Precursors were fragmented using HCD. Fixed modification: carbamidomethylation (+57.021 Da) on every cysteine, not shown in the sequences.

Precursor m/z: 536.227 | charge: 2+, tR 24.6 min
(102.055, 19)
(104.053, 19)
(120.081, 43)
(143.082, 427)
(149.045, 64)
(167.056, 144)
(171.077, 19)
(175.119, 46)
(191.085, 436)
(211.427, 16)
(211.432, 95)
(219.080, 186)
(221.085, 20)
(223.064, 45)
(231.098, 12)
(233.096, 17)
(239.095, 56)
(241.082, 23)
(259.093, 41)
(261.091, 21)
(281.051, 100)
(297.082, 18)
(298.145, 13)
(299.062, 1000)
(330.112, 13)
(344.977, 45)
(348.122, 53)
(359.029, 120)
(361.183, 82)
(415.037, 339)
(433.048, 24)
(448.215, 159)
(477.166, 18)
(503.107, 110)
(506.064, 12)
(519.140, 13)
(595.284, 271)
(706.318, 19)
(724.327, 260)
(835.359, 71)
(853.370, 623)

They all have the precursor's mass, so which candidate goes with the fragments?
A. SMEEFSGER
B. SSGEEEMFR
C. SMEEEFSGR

Option A: SMEEFSGER.

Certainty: confident
Ions assigned: 102.055 is imm(E) | 104.053 is imm(M) | 120.081 is imm(F) | 175.119 is y1 | 191.085 is a2 | 219.080 is b2 | 231.098 is EE-28 internal | 233.096 is ME-28 internal | 241.082 is EE-18 internal | 259.093 is EE internal | 261.091 is ME internal | 298.145 is y5(2+) | 330.112 is b3-18 | 348.122 is b3 | 361.183 is y3 | 448.215 is y4 | 477.166 is b4 | 595.284 is y5 | 706.318 is y6-18 | 724.327 is y6 | 835.359 is y7-18 | 853.370 is y7